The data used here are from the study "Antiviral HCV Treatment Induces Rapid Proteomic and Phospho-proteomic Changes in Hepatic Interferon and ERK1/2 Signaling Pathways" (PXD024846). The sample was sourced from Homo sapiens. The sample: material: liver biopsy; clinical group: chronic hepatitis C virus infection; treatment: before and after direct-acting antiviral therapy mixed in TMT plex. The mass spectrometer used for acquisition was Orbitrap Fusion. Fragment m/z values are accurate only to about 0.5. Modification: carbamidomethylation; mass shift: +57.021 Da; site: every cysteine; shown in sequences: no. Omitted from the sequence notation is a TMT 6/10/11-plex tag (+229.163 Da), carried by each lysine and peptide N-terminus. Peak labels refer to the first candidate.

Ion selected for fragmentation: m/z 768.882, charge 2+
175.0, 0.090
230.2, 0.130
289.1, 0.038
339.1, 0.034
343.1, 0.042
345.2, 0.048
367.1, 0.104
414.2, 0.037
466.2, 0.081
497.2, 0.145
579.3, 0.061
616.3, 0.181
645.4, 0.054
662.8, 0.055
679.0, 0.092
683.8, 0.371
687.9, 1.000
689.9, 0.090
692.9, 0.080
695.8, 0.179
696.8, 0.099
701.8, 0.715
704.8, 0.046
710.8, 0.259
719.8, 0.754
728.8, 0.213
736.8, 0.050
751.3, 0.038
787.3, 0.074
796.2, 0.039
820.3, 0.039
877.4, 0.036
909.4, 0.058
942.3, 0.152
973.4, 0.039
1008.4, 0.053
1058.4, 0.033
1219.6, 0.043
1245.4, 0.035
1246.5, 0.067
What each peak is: 175.0 [y1] | 289.1 [y2] | 367.1 [b1] | 466.2 [b2] | 579.3 [b3] | 877.4 [b6] | 973.4 [y9-98] | 339.1 [a1] | 719.8 [p-98^2+]
Sequence: HVIGLQM(ox)GS(ph)NR
Certainty: 0.99
Also possible: n/a
Modifications: oxidation on M7 and phosphorylation on S9; Elemental formula: C58[13C]4H107N19[15N]O21PS; Calculated monoisotopic mass: 1535.7483 Da; Cleavages seen: 6 of 10; Organism: Homo sapiens; Neutral mass: 1535.749 Da